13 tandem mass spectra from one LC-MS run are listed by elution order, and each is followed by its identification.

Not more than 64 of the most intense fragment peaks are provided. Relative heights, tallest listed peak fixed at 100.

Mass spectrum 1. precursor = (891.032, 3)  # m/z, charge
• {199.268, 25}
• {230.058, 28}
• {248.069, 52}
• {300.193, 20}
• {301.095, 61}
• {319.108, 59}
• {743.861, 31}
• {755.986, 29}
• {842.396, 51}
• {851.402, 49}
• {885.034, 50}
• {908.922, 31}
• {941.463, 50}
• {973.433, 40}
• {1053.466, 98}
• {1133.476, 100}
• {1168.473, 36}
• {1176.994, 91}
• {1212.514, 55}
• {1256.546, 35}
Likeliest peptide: C[Carbamidomethyl]SASC[Carbamidomethyl]C[Carbamidomethyl]EDSQASMKQVHQC[Carbamidomethyl]IER, good, 90%
Modifications: carbamidomethylation on C1, carbamidomethylation on C5, carbamidomethylation on C6 and carbamidomethylation on C19; Matched intensity: 89%; Residues whose order the peaks leave open: C1-S2, S9-Q10, A11-Q15, H17-R22
Fragment annotation:
230.058	b2-H2O
248.069	b2
301.095	b3-H2O
319.108	b3
743.861	y12²⁺
842.396	y6
851.402	y14²⁺
885.034	precursor-H2O³⁺
908.922	y15²⁺
941.463	y7
973.433	y16²⁺
1053.466	y17²⁺
1133.476	y18²⁺
1168.473	y19-NH3²⁺
1176.994	y19²⁺
1212.514	y20²⁺

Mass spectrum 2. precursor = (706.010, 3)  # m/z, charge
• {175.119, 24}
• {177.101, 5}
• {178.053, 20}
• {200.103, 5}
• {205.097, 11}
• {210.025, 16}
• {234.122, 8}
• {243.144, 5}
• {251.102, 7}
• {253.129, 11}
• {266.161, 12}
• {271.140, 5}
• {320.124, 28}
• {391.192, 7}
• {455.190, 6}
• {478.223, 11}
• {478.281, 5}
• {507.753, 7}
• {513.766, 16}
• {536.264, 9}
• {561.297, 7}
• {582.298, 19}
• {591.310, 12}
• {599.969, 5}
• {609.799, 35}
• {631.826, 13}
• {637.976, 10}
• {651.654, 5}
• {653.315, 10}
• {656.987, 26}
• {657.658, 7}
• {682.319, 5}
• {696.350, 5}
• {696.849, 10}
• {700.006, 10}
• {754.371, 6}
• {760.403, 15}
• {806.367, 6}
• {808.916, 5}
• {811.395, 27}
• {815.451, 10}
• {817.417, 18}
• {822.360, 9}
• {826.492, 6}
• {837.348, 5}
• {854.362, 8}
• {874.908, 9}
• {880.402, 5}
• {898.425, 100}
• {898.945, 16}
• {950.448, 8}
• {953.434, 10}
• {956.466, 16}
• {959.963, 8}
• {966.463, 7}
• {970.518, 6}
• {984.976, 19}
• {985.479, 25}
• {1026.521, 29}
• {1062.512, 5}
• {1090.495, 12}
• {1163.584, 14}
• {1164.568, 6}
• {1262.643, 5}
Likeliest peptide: FGDYNKEVHKSGYLSSER, firm, 99%
Modifications: none; Matched intensity: 73%; Residues whose order the peaks leave open: S16-E17
Fragment annotation:
175.119	y1
177.101	a2
205.097	b2
243.144	int. NK
266.161	int. HK
320.124	b3
391.192	y3
478.223	y4
513.766	y9²⁺
582.298	y10²⁺
591.310	y5
609.799	b10²⁺
631.826	y11²⁺
637.976	y16³⁺
653.315	b11²⁺
656.987	y17³⁺
696.350	y12²⁺
700.006	precursor-H2O³⁺
754.371	y6
760.403	y13²⁺
808.916	y14-NH3²⁺
811.395	y7
817.417	y14²⁺
837.348	b7-NH3
854.362	b7
898.425	y8
898.945	y15²⁺
953.434	b8
956.466	y16²⁺
984.976	y17²⁺
985.479	y17²⁺ 13C
1026.521	y9
1090.495	b9
1163.584	y10
1262.643	y11

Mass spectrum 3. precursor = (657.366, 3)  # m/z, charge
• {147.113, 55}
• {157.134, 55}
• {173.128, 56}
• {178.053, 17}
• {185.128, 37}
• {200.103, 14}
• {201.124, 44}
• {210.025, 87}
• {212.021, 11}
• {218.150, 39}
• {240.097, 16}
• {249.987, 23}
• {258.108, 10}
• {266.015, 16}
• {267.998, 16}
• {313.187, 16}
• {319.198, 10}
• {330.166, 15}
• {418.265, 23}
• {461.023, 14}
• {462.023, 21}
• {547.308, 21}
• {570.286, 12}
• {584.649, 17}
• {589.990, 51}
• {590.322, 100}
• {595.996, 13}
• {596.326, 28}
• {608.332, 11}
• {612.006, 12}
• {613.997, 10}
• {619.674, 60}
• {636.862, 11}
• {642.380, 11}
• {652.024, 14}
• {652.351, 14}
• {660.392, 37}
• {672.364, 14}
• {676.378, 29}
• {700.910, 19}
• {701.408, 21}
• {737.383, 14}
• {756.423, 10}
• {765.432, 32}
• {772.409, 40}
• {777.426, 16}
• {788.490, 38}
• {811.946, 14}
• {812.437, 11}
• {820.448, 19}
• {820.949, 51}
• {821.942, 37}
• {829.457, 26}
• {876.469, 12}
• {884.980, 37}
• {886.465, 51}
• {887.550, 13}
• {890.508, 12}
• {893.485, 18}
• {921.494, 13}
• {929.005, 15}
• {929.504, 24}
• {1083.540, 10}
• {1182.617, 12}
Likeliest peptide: LAQQEKQEQVKIESLAK, firm, 99%
Modifications: none; Matched intensity: 50%; Residues whose order the peaks leave open: Q7-Q9, S14-L15
Fragment annotation:
147.113	y1
157.134	a2
185.128	b2
200.103	int. AQ
201.124	y2-NH3
218.150	y2
240.097	int. QE-H2O
258.108	int. QE
313.187	b3
330.166	int. IES
418.265	y4
547.308	y5
570.286	b5
595.996	y15³⁺
619.674	y16³⁺
636.862	y11²⁺
642.380	y6-H2O
660.392	y6
700.910	y12²⁺
701.408	y12²⁺ 13C
756.423	y13-H2O²⁺
765.432	y13²⁺
788.490	y7
820.949	y14-NH3²⁺
829.457	y14²⁺
884.980	y15-NH3²⁺
887.550	y8
893.485	y15²⁺
929.005	y16²⁺
929.504	y16²⁺ 13C
1083.540	b9
1182.617	b10

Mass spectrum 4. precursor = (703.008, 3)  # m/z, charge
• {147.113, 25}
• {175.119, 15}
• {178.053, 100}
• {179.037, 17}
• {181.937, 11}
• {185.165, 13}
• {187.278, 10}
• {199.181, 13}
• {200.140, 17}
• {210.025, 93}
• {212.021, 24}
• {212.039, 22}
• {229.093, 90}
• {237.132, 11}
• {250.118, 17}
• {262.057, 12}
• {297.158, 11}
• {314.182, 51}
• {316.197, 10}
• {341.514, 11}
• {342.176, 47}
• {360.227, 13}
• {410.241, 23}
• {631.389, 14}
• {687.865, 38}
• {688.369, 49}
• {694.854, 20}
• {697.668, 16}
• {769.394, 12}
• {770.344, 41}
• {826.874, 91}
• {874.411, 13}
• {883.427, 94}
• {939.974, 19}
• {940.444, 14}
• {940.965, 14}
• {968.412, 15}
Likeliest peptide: GGNIILAC[Carbamidomethyl]RDMEKC[Carbamidomethyl]EAAAK, good, 90%
Modifications: carbamidomethylation on C8 and carbamidomethylation on C14; Matched intensity: 45%; Residues whose order the peaks leave open: G1-N3, A7-E15
Fragment annotation:
147.113	y1
200.140	y2-H2O
229.093	b3
314.182	a4
342.176	b4
360.227	y4
770.344	y13²⁺
826.874	y14²⁺
874.411	b15²⁺
883.427	y15²⁺
939.974	y16²⁺

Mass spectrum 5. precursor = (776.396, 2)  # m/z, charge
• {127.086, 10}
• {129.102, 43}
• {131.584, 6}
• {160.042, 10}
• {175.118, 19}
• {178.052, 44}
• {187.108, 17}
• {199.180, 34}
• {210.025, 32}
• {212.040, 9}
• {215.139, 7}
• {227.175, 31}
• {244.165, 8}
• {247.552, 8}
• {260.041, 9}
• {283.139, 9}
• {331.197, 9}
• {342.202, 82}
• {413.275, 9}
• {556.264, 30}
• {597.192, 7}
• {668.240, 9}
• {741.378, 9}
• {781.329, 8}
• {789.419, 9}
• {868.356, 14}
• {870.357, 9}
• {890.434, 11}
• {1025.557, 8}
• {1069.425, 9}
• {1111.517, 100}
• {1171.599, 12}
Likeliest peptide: LLDVPTGDC[Carbamidomethyl]HISPK, good, 90%
Modifications: carbamidomethylation on C9; Matched intensity: 55%; Residues whose order the peaks leave open: P5-I11, P13-K14
Fragment annotation:
129.102	y1-H2O
199.180	a2
227.175	b2
244.165	y2
331.197	y3
342.202	b3
556.264	y10²⁺
668.240	int. PTGDC[Carbamidomethyl]H
1111.517	y10

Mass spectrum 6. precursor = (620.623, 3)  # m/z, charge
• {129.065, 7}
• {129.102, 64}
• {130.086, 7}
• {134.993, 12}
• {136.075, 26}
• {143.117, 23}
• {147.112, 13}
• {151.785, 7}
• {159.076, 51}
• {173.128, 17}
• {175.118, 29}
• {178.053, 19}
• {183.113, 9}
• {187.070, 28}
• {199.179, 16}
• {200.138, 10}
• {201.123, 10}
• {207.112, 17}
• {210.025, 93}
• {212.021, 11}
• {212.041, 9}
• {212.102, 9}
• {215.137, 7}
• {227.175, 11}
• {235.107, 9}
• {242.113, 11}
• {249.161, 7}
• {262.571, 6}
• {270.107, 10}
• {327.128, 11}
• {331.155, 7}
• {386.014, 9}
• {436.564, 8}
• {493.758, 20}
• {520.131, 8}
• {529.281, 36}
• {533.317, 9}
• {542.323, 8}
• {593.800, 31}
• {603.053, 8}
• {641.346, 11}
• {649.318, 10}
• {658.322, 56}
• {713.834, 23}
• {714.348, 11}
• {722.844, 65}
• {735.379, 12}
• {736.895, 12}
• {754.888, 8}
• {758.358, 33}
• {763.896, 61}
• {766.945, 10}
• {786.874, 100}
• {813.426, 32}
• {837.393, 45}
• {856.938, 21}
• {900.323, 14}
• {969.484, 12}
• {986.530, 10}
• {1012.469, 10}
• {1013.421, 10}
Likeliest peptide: DATGAEEEAPWAATERR, firm, 99%
Modifications: none; Matched intensity: 45%; Residues whose order the peaks leave open: D1-A2, P10-R16
Fragment annotation:
129.065	int. GA
159.076	a2
175.118	y1
187.070	b2
270.107	b3-H2O
327.128	b4-H2O
493.758	y8²⁺
529.281	y9²⁺
593.800	y10²⁺
649.318	y11-H2O²⁺
658.322	y11²⁺
713.834	y12-H2O²⁺
722.844	y12²⁺
758.358	y13²⁺
786.874	y14²⁺
837.393	y15²⁺
969.484	y8-NH3
986.530	y8

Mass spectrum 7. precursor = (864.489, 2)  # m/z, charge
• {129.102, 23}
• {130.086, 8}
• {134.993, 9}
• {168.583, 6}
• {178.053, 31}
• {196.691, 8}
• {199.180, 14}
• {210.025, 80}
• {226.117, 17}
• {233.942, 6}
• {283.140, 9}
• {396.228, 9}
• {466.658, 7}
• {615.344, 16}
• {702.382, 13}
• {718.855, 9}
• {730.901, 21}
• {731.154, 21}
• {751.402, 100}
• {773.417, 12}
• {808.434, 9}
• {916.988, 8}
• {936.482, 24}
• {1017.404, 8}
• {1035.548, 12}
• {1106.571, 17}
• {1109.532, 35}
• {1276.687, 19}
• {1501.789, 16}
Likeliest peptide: LLPQGLAVYASPENKK, firm, 99%
Modifications: none; Matched intensity: 53%; Residues whose order the peaks leave open: P3-Q4, G5-L6, P12-K16
Fragment annotation:
129.102	y1-H2O
130.086	y1-NH3
199.180	a2
226.117	int. PQ
283.140	int. PQG
615.344	y5
702.382	y6
751.402	y14²⁺
773.417	y7
936.482	y8
1035.548	y9
1106.571	y10
1276.687	y12
1501.789	y14

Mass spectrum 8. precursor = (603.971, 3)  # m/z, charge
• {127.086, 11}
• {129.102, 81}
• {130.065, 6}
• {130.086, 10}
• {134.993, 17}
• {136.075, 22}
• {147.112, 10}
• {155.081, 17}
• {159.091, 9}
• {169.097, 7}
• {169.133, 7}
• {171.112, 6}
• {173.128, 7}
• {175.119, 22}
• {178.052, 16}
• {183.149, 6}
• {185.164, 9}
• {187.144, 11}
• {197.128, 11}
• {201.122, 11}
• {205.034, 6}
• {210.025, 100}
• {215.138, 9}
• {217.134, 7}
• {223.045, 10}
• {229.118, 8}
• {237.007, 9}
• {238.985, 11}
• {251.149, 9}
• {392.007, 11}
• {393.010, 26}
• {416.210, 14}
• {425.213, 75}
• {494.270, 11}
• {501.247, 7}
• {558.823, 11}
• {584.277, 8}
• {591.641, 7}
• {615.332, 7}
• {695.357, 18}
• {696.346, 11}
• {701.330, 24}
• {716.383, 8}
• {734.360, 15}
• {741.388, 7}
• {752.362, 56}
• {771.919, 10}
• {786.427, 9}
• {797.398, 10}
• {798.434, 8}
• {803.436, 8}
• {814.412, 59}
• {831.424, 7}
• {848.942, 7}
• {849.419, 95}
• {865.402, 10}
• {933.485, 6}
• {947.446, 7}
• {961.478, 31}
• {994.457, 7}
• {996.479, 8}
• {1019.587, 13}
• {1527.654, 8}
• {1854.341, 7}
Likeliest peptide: KGPMETGLFPGSNATFR, good, 90%
Modifications: none; Matched intensity: 42%; Residues whose order the peaks leave open: K1-G7, G11-N13, A14-F16
Fragment annotation:
127.086	int. GP-CO
155.081	int. GP
169.097	b2-NH3
171.112	int. GL
175.119	y1
416.210	y8-H2O²⁺
425.213	y8²⁺
494.270	y4
701.330	b7
734.360	y7-H2O
752.362	y7
814.412	b8
849.419	y8
933.485	a9
961.478	b9
996.479	y9

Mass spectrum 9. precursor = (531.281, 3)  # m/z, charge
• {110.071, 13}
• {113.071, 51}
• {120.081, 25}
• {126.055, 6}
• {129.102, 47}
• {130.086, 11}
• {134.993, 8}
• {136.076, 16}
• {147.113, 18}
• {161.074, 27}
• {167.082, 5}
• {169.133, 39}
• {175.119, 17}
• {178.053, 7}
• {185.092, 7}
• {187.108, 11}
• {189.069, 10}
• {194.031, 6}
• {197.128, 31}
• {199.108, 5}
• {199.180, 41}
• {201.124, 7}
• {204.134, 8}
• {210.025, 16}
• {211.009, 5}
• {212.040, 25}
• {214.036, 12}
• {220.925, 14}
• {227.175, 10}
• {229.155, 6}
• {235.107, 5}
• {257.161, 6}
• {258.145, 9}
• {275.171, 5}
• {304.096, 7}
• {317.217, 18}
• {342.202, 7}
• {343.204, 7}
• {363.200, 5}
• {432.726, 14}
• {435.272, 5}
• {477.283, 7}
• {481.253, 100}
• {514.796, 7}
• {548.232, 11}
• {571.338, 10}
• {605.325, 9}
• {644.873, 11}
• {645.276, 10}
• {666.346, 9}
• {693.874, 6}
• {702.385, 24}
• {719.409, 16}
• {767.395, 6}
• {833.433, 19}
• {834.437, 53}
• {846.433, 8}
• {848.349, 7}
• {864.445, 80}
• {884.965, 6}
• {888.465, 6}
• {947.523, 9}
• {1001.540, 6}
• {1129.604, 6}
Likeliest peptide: GMDFIGRDALLQQK, good, 90%
Modifications: none; Matched intensity: 22%; Residues whose order the peaks leave open: G1-M2, G6-Q12
Fragment annotation:
120.081	immonium F
129.102	y1-H2O
130.086	y1-NH3
147.113	y1
161.074	a2
189.069	b2
257.161	y2-H2O
258.145	y2-NH3
275.171	y2
304.096	b3
477.283	y8-H2O²⁺
514.796	y9²⁺
571.338	y10²⁺
644.873	y11²⁺
693.874	y12-NH3²⁺
702.385	y12²⁺

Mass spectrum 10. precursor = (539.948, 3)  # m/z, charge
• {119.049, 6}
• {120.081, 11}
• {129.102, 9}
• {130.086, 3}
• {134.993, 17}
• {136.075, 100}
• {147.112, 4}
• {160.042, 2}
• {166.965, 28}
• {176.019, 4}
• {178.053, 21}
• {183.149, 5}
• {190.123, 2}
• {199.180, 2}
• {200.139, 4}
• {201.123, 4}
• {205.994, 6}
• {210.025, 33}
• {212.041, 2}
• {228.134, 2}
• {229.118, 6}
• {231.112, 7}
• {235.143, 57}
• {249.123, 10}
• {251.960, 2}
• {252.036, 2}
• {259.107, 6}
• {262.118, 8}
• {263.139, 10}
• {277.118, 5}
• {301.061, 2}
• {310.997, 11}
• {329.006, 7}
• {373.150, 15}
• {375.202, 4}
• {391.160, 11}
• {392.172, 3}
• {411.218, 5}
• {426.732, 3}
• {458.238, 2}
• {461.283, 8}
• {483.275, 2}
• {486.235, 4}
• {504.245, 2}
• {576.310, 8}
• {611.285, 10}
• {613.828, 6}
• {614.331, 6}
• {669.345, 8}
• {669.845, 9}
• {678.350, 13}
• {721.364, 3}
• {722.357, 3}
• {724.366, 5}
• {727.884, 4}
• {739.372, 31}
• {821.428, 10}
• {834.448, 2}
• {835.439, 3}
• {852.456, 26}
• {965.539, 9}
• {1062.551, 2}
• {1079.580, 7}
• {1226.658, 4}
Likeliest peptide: YVEFNLLYDRGTK, firm, 99%
Modifications: none; Matched intensity: 67%; Residues whose order the peaks leave open: R10-T12
Fragment annotation:
120.081	immonium F
129.102	y1-H2O
130.086	y1-NH3
136.075	immonium Y
147.112	y1
200.139	int. NL-CO
201.123	int. VE-CO
228.134	int. NL
229.118	int. VE
235.143	a2
249.123	int. EF-CO
259.107	int. EF-H2O
262.118	int. FN
263.139	b2
277.118	int. EF
373.150	int. EFN-H2O
375.202	int. FNL
391.160	int. EFN
426.732	y7²⁺
461.283	y4
483.275	y8²⁺
504.245	int. EFNL
576.310	y5
613.828	y10²⁺
614.331	y10²⁺ 13C
669.345	y11-H2O²⁺
669.845	y11-H2O²⁺ 13C
678.350	y11²⁺
721.364	y6-H2O
727.884	y12²⁺
739.372	y6
834.448	y7-H2O
852.456	y7
965.539	y8
1062.551	y9-NH3
1079.580	y9
1226.658	y10

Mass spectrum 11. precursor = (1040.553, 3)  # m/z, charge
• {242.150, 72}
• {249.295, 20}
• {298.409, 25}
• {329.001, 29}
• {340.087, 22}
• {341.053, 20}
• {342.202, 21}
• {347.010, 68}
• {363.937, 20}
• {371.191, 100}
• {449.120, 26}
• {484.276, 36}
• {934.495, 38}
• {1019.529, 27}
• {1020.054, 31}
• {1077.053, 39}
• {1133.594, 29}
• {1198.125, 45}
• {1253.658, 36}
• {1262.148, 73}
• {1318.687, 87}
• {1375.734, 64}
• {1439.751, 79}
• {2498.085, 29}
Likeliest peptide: IQEIIEQLDVTTSEYEKEKLNERLAK, good, 90%
Modifications: none; Matched intensity: 50%; Residues whose order the peaks leave open: I1-Q2, E6-Q7, D9-K26
Fragment annotation:
242.150	b2
371.191	b3
484.276	b4
1077.053	y18²⁺
1133.594	y19²⁺
1262.148	y21²⁺
1318.687	y22²⁺
1439.751	y24²⁺

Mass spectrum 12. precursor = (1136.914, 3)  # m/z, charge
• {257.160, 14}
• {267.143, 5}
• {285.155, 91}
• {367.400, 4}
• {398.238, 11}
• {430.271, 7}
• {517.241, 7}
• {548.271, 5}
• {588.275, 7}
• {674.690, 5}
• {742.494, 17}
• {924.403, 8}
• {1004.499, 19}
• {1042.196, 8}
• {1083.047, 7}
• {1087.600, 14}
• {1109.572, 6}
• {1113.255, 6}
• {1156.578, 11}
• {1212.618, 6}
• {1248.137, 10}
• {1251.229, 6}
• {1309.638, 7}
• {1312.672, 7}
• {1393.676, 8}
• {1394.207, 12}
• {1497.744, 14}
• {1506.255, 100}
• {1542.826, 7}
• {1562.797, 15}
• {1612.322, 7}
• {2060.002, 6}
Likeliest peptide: NAVIPQYQALFSMDKC[Carbamidomethyl]ELNVTEDALKAIAR, good, 90%
Modifications: carbamidomethylation on C16; Matched intensity: 77%; Residues whose order the peaks leave open: N1-A2, P5-Q6, Y7-Q8, L10-C16, E17-V20, T21-D23, A24-K26, A27-R30
Fragment annotation:
257.160	a3
267.143	b3-H2O
285.155	b3
398.238	b4
430.271	y4
517.241	int. PQYQ
588.275	int. PQYQA
742.494	y7
1042.196	y27³⁺
1087.600	y10
1212.618	y21²⁺
1248.137	y22²⁺
1393.676	y24²⁺
1497.744	y26-NH3²⁺
1506.255	y26²⁺
1542.826	y14
1562.797	y27²⁺
1612.322	y28²⁺
2060.002	y18-NH3

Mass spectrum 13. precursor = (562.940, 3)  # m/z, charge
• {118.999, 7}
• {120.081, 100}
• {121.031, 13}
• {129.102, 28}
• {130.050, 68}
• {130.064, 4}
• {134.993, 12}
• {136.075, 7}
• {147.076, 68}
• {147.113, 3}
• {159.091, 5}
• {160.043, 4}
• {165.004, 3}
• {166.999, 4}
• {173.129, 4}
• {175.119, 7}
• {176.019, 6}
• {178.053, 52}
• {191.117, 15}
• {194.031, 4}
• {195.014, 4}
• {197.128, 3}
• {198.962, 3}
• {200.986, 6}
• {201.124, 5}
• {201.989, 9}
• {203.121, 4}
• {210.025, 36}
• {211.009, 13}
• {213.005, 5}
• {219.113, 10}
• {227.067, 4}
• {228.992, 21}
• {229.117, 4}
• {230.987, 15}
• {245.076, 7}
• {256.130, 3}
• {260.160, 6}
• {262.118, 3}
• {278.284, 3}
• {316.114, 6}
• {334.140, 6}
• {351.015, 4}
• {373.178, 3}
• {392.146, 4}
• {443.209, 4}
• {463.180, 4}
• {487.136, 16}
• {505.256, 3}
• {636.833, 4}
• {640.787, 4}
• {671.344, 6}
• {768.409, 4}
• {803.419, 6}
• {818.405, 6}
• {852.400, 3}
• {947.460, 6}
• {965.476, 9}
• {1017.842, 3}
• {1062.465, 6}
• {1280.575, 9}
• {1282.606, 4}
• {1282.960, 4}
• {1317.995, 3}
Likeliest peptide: FADEFNKLAEDFLQ, firm, 99%
Modifications: none; Matched intensity: 48%; Residues whose order the peaks leave open: F1-A2, F5-K7, A9-D11
Fragment annotation:
120.081	immonium F
130.050	y1-NH3
147.076	y1
191.117	a2
219.113	b2
227.067	int. DE-H2O
245.076	int. DE
260.160	y2
262.118	int. FN
316.114	int. ADE
334.140	b3
392.146	int. DEF
463.180	b4
640.787	b11²⁺
818.405	y7-NH3
852.400	b7
947.460	b8-H2O
965.476	b8
1280.575	b11

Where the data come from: Species listed for the study: Homo sapiens and Mus musculus. The proteins underwent trypsin digestion. Recorded on Q Exactive.